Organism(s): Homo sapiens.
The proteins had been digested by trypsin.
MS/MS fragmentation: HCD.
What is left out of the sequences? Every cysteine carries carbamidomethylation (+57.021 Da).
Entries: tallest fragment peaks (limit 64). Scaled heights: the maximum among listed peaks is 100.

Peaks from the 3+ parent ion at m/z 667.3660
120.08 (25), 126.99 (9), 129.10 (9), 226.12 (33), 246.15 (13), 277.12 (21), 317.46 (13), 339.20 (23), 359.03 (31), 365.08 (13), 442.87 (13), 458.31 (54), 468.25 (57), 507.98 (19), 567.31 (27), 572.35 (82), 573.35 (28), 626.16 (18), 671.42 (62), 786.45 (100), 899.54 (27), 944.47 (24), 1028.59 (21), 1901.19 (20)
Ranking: {"GVPQIEVTFEIDVNGILR selected as M+1": 0.90}
Modifications: none
Share of listed intensity explained: 73%
Organism: Homo sapiens
Observed mass: 1999.076 Da (M+1 peak)
Order not fixed by the main ion series: G1-F9, G15-R18
Annotation: 120.08 immonium F; 129.10 a2+; 226.12 PQ internal; 277.12 FE internal; 339.20 PQI internal; 458.31 y4+; 468.25 PQIE internal; 567.31 PQIEV internal; 572.35 y5+; 671.42 y6+; 786.45 y7+; 899.54 y8+; 1028.59 y9+